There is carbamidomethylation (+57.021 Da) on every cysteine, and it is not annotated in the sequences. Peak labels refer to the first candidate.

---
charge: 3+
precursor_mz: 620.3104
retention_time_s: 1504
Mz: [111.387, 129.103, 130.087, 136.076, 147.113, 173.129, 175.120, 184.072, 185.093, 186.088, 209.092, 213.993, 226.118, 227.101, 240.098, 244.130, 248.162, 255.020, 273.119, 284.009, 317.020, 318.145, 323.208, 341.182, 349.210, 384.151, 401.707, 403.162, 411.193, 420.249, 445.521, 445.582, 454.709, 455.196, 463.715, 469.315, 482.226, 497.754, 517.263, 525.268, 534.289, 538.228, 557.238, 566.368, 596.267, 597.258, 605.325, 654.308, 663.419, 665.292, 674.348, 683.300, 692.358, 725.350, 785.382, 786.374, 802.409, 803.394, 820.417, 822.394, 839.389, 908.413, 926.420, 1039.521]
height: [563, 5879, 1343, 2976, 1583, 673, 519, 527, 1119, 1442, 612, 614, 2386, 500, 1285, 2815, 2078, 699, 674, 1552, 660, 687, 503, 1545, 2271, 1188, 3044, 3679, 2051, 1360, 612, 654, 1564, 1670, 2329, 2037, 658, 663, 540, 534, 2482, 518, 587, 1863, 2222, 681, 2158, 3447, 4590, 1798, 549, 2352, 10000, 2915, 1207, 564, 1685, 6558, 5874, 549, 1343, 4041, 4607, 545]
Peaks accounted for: 692.358 y7 | 803.394 y8-NH3 | 129.103 y1-H2O | 820.417 y8 | 926.420 b9 | 908.413 b9-H2O | 654.308 b6 | 401.707 y8-H2O++ | 725.350 b7 | 244.130 b2 | 534.289 y5 | 226.118 b2-H2O | 463.715 b9++ | 349.210 y3 | 596.267 int. PPSEAN | 605.325 y6 | 248.162 y2 | 411.193 b8-H2O++ | 802.409 y8-H2O | 455.196 b9-NH3++ | 147.113 y1 | 454.709 b9-H2O++ | 341.182 b3 | 186.088 int. AN | 420.249 y4 | 130.087 y1-NH3 | 839.389 b8 | 185.093 int. PS | 273.119 int. ANS | 482.226 int. PPSEA | 674.348 y7-H2O | 1039.521 b10 | 517.263 y5-NH3 | 525.268 b5 | 227.101 b2-NH3
Rank 1: KDPPSEANSIQSANATTK
Estimated confidence: firm, 99%
Modifications: none; Elemental formula: C76H127N23O31; Matched intensity: 71%; Bonds covered: 15 of 17; Protein match: RING1 and YY1-binding protein (RYBP, Q8N488); Precursor neutral mass: 1857.909 Da; Order not shown by the fragments: K1-D2, P4-S5

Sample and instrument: Derived from Homo sapiens. Fragmentation = HCD.